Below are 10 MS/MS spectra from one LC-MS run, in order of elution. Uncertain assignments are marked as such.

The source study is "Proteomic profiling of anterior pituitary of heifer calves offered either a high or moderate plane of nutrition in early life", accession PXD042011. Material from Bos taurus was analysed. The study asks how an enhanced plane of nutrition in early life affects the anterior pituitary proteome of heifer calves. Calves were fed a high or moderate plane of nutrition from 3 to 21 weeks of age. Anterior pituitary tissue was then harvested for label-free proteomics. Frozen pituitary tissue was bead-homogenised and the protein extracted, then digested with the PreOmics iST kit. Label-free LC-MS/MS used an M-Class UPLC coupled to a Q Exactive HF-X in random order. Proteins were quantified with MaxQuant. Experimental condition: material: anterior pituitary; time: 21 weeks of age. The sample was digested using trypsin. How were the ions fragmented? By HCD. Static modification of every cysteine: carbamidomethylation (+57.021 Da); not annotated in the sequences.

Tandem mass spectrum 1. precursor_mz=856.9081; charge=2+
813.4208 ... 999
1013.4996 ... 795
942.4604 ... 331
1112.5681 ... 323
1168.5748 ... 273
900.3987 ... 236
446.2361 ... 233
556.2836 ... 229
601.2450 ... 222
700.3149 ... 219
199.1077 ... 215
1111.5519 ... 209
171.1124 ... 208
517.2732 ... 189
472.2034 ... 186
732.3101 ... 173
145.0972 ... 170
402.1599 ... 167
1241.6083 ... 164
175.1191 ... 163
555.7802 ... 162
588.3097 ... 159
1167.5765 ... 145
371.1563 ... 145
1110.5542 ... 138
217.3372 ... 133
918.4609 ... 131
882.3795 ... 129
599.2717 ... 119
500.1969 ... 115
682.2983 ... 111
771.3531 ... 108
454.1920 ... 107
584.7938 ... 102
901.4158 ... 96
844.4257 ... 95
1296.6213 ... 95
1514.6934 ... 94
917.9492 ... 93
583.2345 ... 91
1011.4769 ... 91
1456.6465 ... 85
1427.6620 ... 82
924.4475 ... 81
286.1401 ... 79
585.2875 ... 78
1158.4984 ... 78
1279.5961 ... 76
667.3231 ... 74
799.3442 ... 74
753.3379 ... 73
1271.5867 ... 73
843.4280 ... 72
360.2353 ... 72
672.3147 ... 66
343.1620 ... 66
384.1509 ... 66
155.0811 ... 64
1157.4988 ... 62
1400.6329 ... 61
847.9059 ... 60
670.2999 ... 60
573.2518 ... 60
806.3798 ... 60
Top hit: TPSGEEVAEPQAAGGGQK
Estimated confidence: secure
Alternatives: none
Ions assigned: 171.11 (a2) | 199.11 (b2) | 286.14 (b3) | 343.16 (b4) | 371.16 (int(PSGE)) | 446.24 (y5) | 454.19 (b5-H2O) | 472.20 (b5) | 500.20 (int(PSGEE)) | 517.27 (y6) | 573.25 (a6) | 583.23 (b6-H2O) | 588.31 (y7) | 601.25 (b6) | 672.31 (a7) | 682.30 (b7-H2O) | 700.31 (b7) | 753.34 (b8-H2O) | 771.35 (b8) | 806.38 (y17 2+) | 813.42 (y9) | 847.91 (precursor-H2O 2+) | 882.38 (b9-H2O) | 900.40 (b9) | 924.45 (y10-H2O) | 942.46 (y10) | 1013.50 (y11) | 1112.57 (y12) | 1241.61 (y13) | 1427.66 (y15) | 1514.69 (y16)

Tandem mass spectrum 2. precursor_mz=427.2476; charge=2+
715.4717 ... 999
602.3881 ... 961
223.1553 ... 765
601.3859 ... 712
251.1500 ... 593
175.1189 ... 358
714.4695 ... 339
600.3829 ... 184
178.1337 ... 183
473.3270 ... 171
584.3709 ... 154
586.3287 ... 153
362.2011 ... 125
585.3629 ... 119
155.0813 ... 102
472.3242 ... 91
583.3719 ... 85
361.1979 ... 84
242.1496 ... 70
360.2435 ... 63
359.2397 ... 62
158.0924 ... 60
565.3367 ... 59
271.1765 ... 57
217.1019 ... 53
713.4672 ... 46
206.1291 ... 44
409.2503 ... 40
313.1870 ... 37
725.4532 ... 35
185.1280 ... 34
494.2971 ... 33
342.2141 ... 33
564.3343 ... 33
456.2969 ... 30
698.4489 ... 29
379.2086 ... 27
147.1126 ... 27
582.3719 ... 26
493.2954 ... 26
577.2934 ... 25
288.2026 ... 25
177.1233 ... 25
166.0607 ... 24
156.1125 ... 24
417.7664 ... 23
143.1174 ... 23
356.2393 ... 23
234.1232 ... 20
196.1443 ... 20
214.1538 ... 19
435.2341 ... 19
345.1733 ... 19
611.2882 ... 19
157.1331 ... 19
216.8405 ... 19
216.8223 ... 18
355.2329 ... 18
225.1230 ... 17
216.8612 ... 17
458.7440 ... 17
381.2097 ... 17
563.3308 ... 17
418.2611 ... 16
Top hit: GPLPSGGLR
Estimated confidence: probable
Alternatives: none
Ions assigned: 155.08 (b2) | 158.09 (y1-NH3) | 175.12 (y1) | 271.18 (y2-NH3) | 288.20 (y2) | 586.33 (y6)

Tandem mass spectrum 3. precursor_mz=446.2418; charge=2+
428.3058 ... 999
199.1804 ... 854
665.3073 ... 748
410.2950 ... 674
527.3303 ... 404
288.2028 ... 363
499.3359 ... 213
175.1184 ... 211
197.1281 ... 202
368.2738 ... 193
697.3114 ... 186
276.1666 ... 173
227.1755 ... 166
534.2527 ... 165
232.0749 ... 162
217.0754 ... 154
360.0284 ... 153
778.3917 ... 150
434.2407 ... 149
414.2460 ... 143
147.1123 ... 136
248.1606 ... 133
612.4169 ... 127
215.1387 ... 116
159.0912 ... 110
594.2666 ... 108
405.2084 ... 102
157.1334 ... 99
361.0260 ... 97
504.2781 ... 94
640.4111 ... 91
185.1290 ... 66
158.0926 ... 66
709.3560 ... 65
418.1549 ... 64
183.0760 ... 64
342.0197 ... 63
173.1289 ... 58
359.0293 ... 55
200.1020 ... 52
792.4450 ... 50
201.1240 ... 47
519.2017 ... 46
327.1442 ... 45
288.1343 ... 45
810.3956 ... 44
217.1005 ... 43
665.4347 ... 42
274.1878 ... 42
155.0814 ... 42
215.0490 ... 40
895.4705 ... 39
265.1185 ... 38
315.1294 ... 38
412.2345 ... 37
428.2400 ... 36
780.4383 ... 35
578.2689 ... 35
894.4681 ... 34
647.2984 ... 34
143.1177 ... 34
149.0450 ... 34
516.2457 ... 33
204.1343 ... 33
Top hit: LIACWTK
Estimated confidence: secure
Alternatives: none
Ions assigned: 147.11 (y1) | 159.09 (imm. W) | 199.18 (a2) | 227.18 (b2) | 248.16 (y2) | 418.15 (int(ACW)) | 434.24 (y3) | 519.20 (int(ACWT)) | 594.27 (y4) | 647.30 (y5-H2O) | 665.31 (y5) | 778.39 (y6)
Looks chimeric with: RISGLIYEETR, 3+, precursor 446.25. Ions: 175.12 (y1) | 276.17 (y2) | 405.21 (y3) | 414.25 (b4) | 527.33 (b5) | 534.25 (y4) | 640.41 (b6) | 697.31 (y5) | 810.40 (y6)

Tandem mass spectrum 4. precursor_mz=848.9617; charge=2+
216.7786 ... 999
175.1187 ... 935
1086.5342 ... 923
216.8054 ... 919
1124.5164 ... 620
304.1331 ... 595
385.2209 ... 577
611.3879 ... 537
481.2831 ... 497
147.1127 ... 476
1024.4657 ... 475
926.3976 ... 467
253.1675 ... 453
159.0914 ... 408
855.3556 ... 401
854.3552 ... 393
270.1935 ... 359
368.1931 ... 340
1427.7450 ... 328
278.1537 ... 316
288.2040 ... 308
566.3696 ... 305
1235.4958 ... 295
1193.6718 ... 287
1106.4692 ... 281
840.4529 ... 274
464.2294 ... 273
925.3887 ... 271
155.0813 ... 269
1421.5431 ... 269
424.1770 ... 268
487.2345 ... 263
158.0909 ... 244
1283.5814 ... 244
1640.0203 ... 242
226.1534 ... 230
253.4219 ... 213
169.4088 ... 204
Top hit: IRDLLPANSVNPMTR
Estimated confidence: probable
Alternatives: none
Ions assigned: 158.09 (y1-NH3) | 175.12 (y1) | 253.17 (b2-NH3) | 270.19 (b2) | 368.19 (b3-NH3) | 385.22 (b3) | 481.28 (b4-NH3) | 487.23 (y4-NH3) | 611.39 (b5) | 840.45 (precursor-NH3 2+) | 1086.53 (y10) | 1193.67 (b11) | 1427.75 (y13)

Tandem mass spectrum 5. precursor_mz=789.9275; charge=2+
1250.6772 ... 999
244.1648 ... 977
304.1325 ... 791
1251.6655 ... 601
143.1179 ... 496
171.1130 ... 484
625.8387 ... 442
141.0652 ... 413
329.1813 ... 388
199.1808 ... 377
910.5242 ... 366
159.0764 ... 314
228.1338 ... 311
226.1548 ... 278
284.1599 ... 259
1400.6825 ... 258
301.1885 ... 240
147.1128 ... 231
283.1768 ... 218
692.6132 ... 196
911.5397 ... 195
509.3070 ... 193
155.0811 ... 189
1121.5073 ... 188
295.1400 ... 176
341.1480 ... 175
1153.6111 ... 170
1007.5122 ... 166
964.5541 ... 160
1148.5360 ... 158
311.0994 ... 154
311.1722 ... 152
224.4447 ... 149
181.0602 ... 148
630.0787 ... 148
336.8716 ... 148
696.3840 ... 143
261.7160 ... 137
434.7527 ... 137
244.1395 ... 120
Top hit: GLGTPGGEGGPIQLTPK
Estimated confidence: probable
Alternatives: none
Ions assigned: 141.07 (int(GT-H2O)) | 143.12 (a2) | 147.11 (y1) | 155.08 (int(PG)) | 159.08 (int(GT)) | 171.11 (b2) | 226.15 (y2-H2O) | 228.13 (b3) | 244.16 (y2) | 301.19 (a4) | 311.17 (b4-H2O) | 329.18 (b4) | 625.84 (y13 2+) | 910.52 (y9) | 1153.61 (y12) | 1250.68 (y13)

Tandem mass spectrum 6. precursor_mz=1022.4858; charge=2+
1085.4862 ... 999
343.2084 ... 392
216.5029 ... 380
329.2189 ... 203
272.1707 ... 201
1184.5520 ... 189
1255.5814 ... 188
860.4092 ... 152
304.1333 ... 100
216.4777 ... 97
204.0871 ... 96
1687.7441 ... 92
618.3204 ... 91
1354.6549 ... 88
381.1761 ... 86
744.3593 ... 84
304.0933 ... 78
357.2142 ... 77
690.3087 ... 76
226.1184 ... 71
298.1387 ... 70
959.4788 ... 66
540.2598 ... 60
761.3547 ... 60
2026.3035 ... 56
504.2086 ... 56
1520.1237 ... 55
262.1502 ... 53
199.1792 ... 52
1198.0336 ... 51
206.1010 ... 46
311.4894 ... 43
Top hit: VSGISMDVAVPEDTGQDPAR
Estimated confidence: probable
Alternatives: none
Ions assigned: 226.12 (b3-H2O) | 329.22 (a4) | 343.21 (y3) | 357.21 (b4) | 690.31 (b7) | 744.36 (y7) | 860.41 (b9) | 959.48 (b10) | 1085.49 (y10) | 1184.55 (y11) | 1255.58 (y12) | 1354.65 (y13) | 1687.74 (y16)

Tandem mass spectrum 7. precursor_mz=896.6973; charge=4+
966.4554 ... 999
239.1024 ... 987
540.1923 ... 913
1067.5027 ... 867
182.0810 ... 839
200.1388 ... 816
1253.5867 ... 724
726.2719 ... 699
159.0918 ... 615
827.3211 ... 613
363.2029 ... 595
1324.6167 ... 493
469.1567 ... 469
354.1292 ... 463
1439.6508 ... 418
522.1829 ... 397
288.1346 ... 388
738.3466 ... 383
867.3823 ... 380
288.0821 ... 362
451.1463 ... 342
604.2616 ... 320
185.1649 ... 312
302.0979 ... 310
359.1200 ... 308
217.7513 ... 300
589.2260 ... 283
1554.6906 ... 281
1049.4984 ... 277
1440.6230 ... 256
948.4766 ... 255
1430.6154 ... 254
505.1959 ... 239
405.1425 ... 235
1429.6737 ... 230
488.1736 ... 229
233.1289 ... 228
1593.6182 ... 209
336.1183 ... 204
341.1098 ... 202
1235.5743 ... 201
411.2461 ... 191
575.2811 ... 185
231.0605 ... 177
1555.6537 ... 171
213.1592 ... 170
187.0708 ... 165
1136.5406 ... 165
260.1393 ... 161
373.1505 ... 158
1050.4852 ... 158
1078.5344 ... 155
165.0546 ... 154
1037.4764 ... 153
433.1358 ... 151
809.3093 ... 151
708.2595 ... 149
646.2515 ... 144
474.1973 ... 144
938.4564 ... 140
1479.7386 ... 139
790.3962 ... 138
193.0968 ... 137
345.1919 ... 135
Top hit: IVQTYHVNMAGTNPYTTITPQEINGKWDHVR
Estimated confidence: uncertain
Alternatives: none
Ions assigned: 159.09 (imm. W) | 185.16 (a2) | 213.16 (b2) | 411.25 (y3) | 790.40 (y13 2+) | 938.46 (b8-NH3) | 1429.67 (b13)
Looks chimeric with: AKYPDYEVTWADDGY, 2+, precursor 896.89. Ions: 182.08 (y1) | 200.14 (b2) | 239.10 (y2) | 354.13 (y3) | 363.20 (b3) | 469.16 (y4) | 540.19 (y5) | 575.28 (b5) | 726.27 (y6) | 738.35 (b6) | 827.32 (y7) | 867.38 (b7) | 966.46 (b8) | 1067.50 (b9) | 1253.59 (b10) | 1324.62 (b11) | 1439.65 (b12)

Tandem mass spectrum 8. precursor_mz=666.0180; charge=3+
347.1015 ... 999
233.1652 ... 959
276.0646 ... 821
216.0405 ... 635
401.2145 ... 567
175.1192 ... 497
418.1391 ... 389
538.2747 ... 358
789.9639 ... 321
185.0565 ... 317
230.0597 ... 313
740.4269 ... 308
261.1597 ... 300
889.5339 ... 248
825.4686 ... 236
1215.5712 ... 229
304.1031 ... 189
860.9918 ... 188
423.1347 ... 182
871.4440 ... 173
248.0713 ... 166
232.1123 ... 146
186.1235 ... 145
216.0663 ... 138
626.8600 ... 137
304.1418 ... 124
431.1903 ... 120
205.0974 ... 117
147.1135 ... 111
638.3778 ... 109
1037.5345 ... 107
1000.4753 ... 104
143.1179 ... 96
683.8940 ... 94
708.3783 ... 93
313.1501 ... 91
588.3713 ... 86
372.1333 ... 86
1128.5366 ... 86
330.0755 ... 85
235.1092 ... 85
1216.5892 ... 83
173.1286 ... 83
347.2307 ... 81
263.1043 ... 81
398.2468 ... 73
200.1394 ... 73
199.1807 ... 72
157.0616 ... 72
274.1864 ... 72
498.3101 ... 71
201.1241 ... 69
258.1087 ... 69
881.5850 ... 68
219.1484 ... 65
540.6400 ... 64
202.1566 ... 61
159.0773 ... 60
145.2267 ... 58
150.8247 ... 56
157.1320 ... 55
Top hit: CDAAVNLAGENILNPLRR
Estimated confidence: probable
Alternatives: none
Ions assigned: 175.12 (y1) | 248.07 (a2) | 258.11 (int(DAA)) | 276.06 (b2) | 347.10 (b3) | 418.14 (b4) | 498.31 (y8 2+) | 626.86 (y11 2+) | 638.38 (y5-NH3) | 740.43 (y13 2+) | 789.96 (y14 2+) | 825.47 (y15 2+) | 860.99 (y16 2+)

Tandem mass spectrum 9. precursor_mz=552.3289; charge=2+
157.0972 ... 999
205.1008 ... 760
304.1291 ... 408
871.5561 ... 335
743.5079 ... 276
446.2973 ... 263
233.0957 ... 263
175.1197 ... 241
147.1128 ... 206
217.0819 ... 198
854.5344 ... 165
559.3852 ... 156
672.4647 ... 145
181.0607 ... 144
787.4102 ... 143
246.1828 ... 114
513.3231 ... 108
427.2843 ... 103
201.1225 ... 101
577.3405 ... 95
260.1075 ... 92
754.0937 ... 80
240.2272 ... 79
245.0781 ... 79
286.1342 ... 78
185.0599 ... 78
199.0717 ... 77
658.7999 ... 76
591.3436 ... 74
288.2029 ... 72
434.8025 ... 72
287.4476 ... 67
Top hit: TMQALLSLVK
Estimated confidence: secure
Alternatives: none
Ions assigned: 147.11 (y1) | 201.12 (int(LS)) | 205.10 (a2) | 233.10 (b2) | 246.18 (y2) | 260.11 (int(MQ)) | 427.28 (y8-H2O 2+) | 446.30 (y4) | 559.39 (y5) | 672.46 (y6) | 743.51 (y7) | 854.53 (y8-NH3) | 871.56 (y8)

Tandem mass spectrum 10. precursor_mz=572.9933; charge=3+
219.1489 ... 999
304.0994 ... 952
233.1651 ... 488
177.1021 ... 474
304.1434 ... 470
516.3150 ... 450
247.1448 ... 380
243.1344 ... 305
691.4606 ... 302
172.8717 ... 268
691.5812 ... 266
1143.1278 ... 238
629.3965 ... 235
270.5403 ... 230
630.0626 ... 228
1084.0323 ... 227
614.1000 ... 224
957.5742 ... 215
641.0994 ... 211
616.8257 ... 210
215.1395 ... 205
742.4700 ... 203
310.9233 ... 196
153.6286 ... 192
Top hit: GFVSQQLTNLLVNGVK
Estimated confidence: probable
Alternatives: none
Ions assigned: 177.10 (a2) | 516.32 (y5) | 629.40 (y6) | 742.47 (y7) | 957.57 (y9)